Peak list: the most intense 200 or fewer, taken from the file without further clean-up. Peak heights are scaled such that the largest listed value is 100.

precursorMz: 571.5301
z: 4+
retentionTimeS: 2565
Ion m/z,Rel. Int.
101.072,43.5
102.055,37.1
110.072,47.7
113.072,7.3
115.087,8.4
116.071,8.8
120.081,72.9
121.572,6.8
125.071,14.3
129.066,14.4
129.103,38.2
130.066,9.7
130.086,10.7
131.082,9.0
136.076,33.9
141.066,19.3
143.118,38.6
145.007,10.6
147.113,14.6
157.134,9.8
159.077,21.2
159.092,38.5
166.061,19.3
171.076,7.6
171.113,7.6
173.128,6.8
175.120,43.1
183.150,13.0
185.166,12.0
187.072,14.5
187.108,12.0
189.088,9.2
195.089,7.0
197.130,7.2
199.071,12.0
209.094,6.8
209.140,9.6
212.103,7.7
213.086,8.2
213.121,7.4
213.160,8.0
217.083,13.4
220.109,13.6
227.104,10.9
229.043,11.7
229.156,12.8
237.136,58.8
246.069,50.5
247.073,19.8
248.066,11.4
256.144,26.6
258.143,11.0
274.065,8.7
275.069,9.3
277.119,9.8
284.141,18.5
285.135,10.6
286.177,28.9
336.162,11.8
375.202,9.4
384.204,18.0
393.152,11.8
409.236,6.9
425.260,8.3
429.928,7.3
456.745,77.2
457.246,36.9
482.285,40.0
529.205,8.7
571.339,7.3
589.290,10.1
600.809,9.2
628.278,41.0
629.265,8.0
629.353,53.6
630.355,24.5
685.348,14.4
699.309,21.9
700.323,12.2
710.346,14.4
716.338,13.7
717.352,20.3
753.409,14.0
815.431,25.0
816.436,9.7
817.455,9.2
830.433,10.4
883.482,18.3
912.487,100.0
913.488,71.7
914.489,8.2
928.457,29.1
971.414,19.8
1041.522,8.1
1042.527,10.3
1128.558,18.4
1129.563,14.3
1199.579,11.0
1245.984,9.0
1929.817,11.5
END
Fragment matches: 175.120 y1 +R, 425.260 y3 +HL, 482.285 y4 +G, 629.353 y5 +F, 815.431 y6 +W, 912.487 y7 +P, 456.745 y7++, 1041.522 y8 +E, 1128.558 y9 +S, 1199.579 y10 +A, 237.136 b2 +VH, 384.204 b3 +F, 628.278 b5 +ED, 699.309 b6 +A, 209.140 a2, 258.143 internal TGV, 529.205 internal HFED, 101.072 Q immonium, 102.055 E immonium, 110.072 H immonium, 120.081 F immonium, 159.092 W immonium, 457.246 y7++ M+1, 630.355 y5 M+1, 816.436 y6 M+1, 913.488 y7 M+1, 914.489 y7 M+2, 1042.527 y8 M+1, 1129.563 y9 M+1
First choice: VHFEDAQTGVASEPWFGHLR (prob. 99%)
Calculated mass: 2282.0869 Da | Precursor error: +1.9 ppm | Share of listed intensity explained: 50%

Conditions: The proteins were cleaved with trypsin. Fragmentation by HCD; spectra measured on Q Exactive HF.